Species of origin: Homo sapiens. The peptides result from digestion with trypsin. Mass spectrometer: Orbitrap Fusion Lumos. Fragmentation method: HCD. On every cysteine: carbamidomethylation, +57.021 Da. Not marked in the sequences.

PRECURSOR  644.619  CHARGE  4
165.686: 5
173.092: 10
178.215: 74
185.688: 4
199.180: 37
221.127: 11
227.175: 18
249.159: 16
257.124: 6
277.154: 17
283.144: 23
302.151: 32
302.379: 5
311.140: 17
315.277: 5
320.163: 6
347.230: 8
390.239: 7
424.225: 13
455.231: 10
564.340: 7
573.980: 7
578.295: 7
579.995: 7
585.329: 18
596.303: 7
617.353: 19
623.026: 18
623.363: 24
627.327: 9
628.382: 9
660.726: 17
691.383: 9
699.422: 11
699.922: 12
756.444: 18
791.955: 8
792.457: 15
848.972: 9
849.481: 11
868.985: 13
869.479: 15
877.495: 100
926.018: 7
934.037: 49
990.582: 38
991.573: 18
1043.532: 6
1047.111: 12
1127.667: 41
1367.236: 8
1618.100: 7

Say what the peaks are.
347.230: y3, 1127.667: y10, 564.340: y10++, 628.382: y11++, 699.422: y13++, 756.444: y14++, 791.955: y15++, 848.972: y16++, 877.495: y17++, 585.329: y17+++, 934.037: y18++, 623.026: y18+++, 990.582: y19++, 660.726: y19+++, 1047.111: y20++, 173.092: b2, 320.163: b3, 596.303: b5, 868.985: y17-NH3++, 302.151: b3-H2O, 578.295: b5-H2O, 691.383: b6-H2O, 199.180: int LL-CO, 227.175: int LL, 249.159: int YL-CO, 257.124: int ANA, 277.154: int YL, 283.144: int FY-CO, 311.140: int FY, 390.239: int YLL, 424.225: int FYL, 623.363: y18+++ iso1, 699.922: y13++ iso1, 792.457: y15++ iso1, 849.481: y16++ iso1, 869.479: y17-NH3++ iso1

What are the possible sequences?
ATFYLLIGNANAAKPDLDKVISLK
ID confidence: 99%

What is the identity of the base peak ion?
The peak at m/z 877.495 is the ion y17++, which here means the last 17 residues (GNANAAKPDLDKVISLK), charge 2+.

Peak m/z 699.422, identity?
It is y13++ at m/z 699.422: the last 13 residues (AAKPDLDKVISLK), charge 2+.

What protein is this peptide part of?
Mitochondrial import receptor subunit TOM70 (TOMM70, O94826), residues 336 to 359.